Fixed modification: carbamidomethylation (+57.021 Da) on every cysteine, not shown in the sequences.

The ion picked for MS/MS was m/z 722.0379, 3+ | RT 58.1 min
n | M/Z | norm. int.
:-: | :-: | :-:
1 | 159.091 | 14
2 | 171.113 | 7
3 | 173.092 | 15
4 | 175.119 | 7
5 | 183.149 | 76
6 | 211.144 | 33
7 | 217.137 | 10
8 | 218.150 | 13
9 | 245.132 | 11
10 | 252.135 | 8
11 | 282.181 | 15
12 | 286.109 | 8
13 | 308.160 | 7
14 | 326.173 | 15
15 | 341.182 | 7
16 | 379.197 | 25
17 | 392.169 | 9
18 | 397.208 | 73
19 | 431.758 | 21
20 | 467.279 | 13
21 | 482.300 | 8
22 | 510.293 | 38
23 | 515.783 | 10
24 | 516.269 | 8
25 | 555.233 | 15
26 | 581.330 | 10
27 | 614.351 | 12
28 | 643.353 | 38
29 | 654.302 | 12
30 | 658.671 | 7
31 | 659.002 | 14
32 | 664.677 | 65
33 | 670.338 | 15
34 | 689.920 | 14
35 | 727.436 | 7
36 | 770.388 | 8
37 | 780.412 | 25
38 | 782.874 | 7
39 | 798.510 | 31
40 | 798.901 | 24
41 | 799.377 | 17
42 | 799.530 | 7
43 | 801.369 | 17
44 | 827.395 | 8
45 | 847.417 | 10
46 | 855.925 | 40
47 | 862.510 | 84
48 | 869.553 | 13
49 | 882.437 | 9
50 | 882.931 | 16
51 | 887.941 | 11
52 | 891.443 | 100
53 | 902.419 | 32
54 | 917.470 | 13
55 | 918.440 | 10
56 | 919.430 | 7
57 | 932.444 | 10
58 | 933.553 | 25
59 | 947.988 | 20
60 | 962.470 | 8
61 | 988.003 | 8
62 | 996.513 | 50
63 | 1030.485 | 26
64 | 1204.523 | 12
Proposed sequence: ATPIANGSLGHDIHHPRGDAK
Reliability: near certain
PTMs: none
Matched intensity: 39%
Bonds covered: 12 of 20
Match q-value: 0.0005
Observed mass: 2163.092 Da
Specificity: one end was not made by the enzyme
Identified fragments:
mz,ion
173.092,b2
218.150,y2
252.135,b3-H2O
282.181,internal PIA
515.783,y9²⁺
643.353,y6
664.677,y19³⁺
670.338,y12²⁺
770.388,y14²⁺
780.412,y7
798.901,y15²⁺
847.417,y16-NH3²⁺
855.925,y16²⁺
882.437,y17-H2O²⁺
882.931,y17-NH3²⁺
891.443,y17²⁺
917.470,y8
947.988,y18²⁺
988.003,y19-NH3²⁺
996.513,y19²⁺

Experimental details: Cleavage enzyme: trypsin. Spectra were acquired by HCD fragmentation; the instrument was Q Exactive HF-X.